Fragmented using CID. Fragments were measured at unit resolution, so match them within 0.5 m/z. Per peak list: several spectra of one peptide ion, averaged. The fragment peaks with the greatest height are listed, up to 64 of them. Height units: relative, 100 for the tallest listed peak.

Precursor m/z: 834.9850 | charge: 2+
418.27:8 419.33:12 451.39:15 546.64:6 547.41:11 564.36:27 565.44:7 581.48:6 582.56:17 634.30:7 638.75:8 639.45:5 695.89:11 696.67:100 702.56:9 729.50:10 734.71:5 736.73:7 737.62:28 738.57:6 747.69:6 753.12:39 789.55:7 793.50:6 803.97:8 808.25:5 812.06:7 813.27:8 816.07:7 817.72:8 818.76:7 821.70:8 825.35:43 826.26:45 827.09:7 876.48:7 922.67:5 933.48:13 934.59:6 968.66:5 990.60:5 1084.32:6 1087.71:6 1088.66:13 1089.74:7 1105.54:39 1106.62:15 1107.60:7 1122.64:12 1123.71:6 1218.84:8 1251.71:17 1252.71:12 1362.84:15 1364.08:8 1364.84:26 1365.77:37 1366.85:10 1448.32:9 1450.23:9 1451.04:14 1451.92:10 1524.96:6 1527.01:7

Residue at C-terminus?
Lysine (K).

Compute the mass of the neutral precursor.
Multiplying (m/z − 1.00728) by 2 gives a neutral mass of 1667.955 Da.

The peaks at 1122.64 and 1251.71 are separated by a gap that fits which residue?
The spacing comes out at 129.07. That corresponds to glutamate (E), residue mass 129.04.

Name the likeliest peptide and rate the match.
[+304.2054]-LESIENDLK[+304.2054] - 0.99

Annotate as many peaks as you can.
418.27  b1
451.39  y1
547.41  b2
564.36  y2
565.44  y2 iso1
634.30  b3
729.50  b4-18
793.50  y4
826.26  precursor-18^2
876.48  b5
922.67  y5
990.60  b6
1087.71  b7-18
1105.54  b7
1106.62  b7 iso1
1122.64  y7
1123.71  y7 iso1
1251.71  y8
1252.71  y8 iso1